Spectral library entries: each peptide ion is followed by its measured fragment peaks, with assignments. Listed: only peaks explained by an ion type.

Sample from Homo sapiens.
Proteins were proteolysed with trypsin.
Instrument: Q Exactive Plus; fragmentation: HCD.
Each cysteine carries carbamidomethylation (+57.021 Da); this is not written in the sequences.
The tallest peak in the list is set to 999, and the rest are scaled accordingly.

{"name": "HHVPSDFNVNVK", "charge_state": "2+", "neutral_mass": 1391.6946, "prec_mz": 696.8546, "Mz": [110.072,120.081,129.102,130.086,147.113,186.124,209.139,214.118,237.135,246.182,247.131,275.125,300.120,343.198,356.182,360.225,374.193,459.293,467.711,517.249,561.228,720.406,820.384,934.421,1002.496,1019.513,1118.584], "RelativeIntensity": [704,63,200,120,284,33,351,34,366,85,147,972,33,28,999,101,372,56,133,71,110,90,62,93,30,632,258], "annotation": ["imm. H","imm. F","y1-H2O","y1-NH3","y1","internal NV-CO","internal HV-CO","internal NV","internal HV","y2","a2","b2","internal PSD","y3-NH3","b3-H2O","y3","b3","y4","b8²⁺","b9²⁺","internal PSDFN","y6","b7","b8","y9-NH3","y9","y10"]}
ID confidence: 99%

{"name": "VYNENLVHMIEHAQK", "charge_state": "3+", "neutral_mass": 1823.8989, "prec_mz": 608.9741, "Mz": [101.071,110.072,129.103,130.086,136.076,147.113,235.144,245.131,258.145,263.139,358.134,497.249,612.308,660.343,725.381,781.885,856.449,863.420,993.490,1092.550], "RelativeIntensity": [140,288,292,126,999,242,532,89,142,115,96,89,50,83,90,147,106,102,182,50], "annotation": ["imm. Q","imm. H","y1-H2O","y1-NH3","imm. Y","y1","a2","b2-H2O","y2-NH3","b2","internal NEN","y8²⁺","y5","y11²⁺","y6","y13²⁺","y7","y14²⁺","y8","y9"]}
ID confidence: 99%

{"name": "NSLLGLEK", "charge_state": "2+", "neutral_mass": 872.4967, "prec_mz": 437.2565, "Mz": [102.055,129.102,130.086,143.118,147.113,171.113,173.129,174.087,183.113,184.071,185.056,199.181,201.123,202.082,215.139,227.175,243.134,258.145,276.155,284.197,297.155,298.141,300.156,315.166,389.239,413.240,428.249,446.261,559.346,672.428,759.461], "RelativeIntensity": [62,403,237,154,512,126,204,454,93,90,55,127,139,363,82,71,66,327,303,213,149,93,55,206,125,120,58,936,999,431,230], "annotation": ["imm. E","y1-H2O","y1-NH3","internal LG-CO","y1","internal LG","internal SL-CO","a2","internal SL-H2O","b2-H2O","b2-NH3","internal LL-CO","internal SL","b2","internal LE-CO","internal LL","internal LE","y2-H2O","y2","internal LLG","b3-H2O","b3-NH3","internal GLE","b3","y3","internal LGLE","b4","y4","y5","y6","y7"]}
ID confidence: 99%

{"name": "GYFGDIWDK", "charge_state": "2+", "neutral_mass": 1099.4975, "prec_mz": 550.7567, "Mz": [120.081,129.102,130.086,136.076,147.113,159.092,193.097,221.092,262.139,320.126,448.217,733.352,880.419], "RelativeIntensity": [999,373,232,727,429,232,629,86,52,87,172,198,183], "annotation": ["imm. F","y1-H2O","y1-NH3","imm. Y","y1","imm. W","a2","b2","y2","internal FGD","y3","y6","y7"]}
ID confidence: 99%

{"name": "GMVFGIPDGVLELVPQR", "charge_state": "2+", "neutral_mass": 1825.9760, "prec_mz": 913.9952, "Mz": [120.081,161.074,175.119,189.069,213.159,219.148,226.119,247.144,288.138,304.165,383.202,400.229,464.232,492.225,499.297,577.315,587.296,605.310,611.301,611.837,612.377,724.388,741.420,854.514,1010.603,1125.617,1222.678,1392.792,1539.849], "RelativeIntensity": [90,23,47,89,15,14,12,35,50,40,14,236,60,81,40,83,18,19,17,18,36,15,42,63,129,20,999,67,28], "annotation": ["imm. F","a2","y1","b2","internal VL","internal VF-CO","internal PQ","internal VF","b3","internal VFG","y3-NH3","y3","a5","b5","y4","a6","b6-H2O","b6","internal PDGVLE","y11²⁺","y5","y6-NH3","y6","y7","y9","y10","y11","y13","y14"]}
ID confidence: 99%